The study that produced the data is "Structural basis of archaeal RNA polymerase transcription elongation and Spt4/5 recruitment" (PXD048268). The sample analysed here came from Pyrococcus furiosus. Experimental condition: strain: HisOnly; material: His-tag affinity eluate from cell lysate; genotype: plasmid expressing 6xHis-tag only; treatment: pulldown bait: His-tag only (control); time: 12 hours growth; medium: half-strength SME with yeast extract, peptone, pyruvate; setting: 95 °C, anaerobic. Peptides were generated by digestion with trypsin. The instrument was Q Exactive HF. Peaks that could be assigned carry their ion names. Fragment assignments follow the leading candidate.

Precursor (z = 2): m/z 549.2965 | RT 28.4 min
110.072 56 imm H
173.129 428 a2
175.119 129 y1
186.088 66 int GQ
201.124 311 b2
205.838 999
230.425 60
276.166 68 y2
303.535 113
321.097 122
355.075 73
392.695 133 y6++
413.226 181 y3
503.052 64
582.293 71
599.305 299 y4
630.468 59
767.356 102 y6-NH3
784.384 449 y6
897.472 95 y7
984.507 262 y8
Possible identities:
1) ISLGQWHTR: confident, 99%
Modifications: none; Formula: C49H76N16O13; Calculated mass: 1096.5778 Da; Error: +0.6 ppm; Backbone bonds with an ion: 7 of 8; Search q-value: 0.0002; From protein: Vitamin B12-dependent ribonucleoside-diphosphate reductase (rnr, E7FHX6); Organism: Pyrococcus furiosus; Order taken from the database: G4-Q5